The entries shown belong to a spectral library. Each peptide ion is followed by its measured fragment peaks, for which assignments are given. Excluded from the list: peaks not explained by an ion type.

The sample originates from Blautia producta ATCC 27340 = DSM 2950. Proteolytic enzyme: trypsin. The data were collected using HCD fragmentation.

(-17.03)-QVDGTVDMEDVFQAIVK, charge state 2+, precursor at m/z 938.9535
120.080 81 F immonium
129.102 86 y1-H2O
130.086 86 y1-NH3
131.081 33 int. GT-CO
147.112 174 y1
159.076 43 int. GT
183.112 97 a2
201.123 40 int. TV
211.107 89 b2
229.153 42 y2-NH3
246.180 187 y2
256.092 236 int. DGT-H2O
274.103 75 int. DGT
276.133 40 int. FQ
316.149 40 int. TVD
326.133 123 b3
347.170 52 int. FQA
355.159 56 a4
359.264 109 y3
373.170 38 int. VDGT
376.117 34 int. DME
383.154 121 b4
430.301 200 y4
456.205 66 a5
460.255 32 int. FQAI
466.191 999 b5-H2O
484.202 451 b5
491.142 48 int. DMED
541.334 35 y5-NH3
558.359 134 y5
565.259 322 b6-H2O
583.265 82 b6
680.285 148 b7-H2O
698.295 116 b7
705.426 295 y6
804.497 113 y7
829.335 49 b8
919.521 266 y8
1048.563 267 y9
1179.602 267 y10
1276.622 42 y11-H2O
1277.611 44 y11-NH3
1294.630 667 y11
1393.698 207 y12
ID confidence: 99%

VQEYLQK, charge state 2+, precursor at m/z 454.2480
102.055 193 E immonium
129.102 999 y1-H2O
130.085 384 y1-NH3
136.075 523 Y immonium
147.112 277 y1
228.132 257 b2
258.143 343 y2-NH3
275.169 276 y2
551.317 313 y4
680.358 852 y5
791.380 367 y6-NH3
808.414 206 y6
ID confidence: 99%

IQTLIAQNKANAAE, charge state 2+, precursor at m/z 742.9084
101.071 408 Q immonium
130.049 394 y1-H2O
148.060 531 y1
219.096 292 y2
242.149 999 b2
325.186 549 b3-H2O
328.222 283 int. TLI
343.196 688 b3
438.270 439 b4-H2O
442.238 270 int. AQNK
456.278 357 b4
828.386 345 y8-NH3
845.410 270 y8
916.443 850 y9
1029.528 584 y10
1142.612 333 y11
1243.662 502 y12
ID confidence: 99%